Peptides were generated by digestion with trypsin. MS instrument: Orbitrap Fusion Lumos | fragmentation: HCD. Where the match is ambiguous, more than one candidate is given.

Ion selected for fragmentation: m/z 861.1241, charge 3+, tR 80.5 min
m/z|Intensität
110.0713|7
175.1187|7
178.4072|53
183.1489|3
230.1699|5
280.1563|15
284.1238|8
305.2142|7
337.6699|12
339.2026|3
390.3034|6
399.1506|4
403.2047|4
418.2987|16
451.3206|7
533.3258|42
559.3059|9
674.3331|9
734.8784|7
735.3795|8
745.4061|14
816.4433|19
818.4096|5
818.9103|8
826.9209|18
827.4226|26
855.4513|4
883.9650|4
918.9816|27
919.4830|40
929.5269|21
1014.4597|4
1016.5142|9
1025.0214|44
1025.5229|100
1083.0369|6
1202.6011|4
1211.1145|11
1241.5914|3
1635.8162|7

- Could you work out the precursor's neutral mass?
  Neutral mass = 3 × (m/z − 1.00728) = 2580.350 Da.

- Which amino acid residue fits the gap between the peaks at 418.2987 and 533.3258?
  The separation is 115.0271, consistent with aspartate (D) at residue mass 115.0269.

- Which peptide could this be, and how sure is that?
  - [TMTpro]-LDPDAIPSPIQVIEDDRNNR 99%

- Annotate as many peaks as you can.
  y1 (175.12); y4 2+ (280.16); int. PDA (284.12); cleaved tag (305.21); y5 2+ (337.67); int. PIQ (339.20); a1 (390.30); int. DPDA (399.15); y3 (403.20); b1 (418.30); b2 (533.33); y4 (559.31); y5 (674.33); y12 2+ (734.88); y12 2+ isotope (735.38); b4 (745.41); b5 (816.44); y14-NH3 2+ (818.41); y14-NH3 2+ isotope (818.91); y14 2+ (826.92); y14 2+ isotope (827.42); parent-NH3 3+ (855.45); y16 2+ (918.98); y16 2+ isotope (919.48); b6 (929.53); y8-NH3 (1014.46); y18-NH3 2+ (1016.51); y18 2+ (1025.02); y18 2+ isotope (1025.52); y10-NH3 (1241.59); y14-NH3 (1635.82)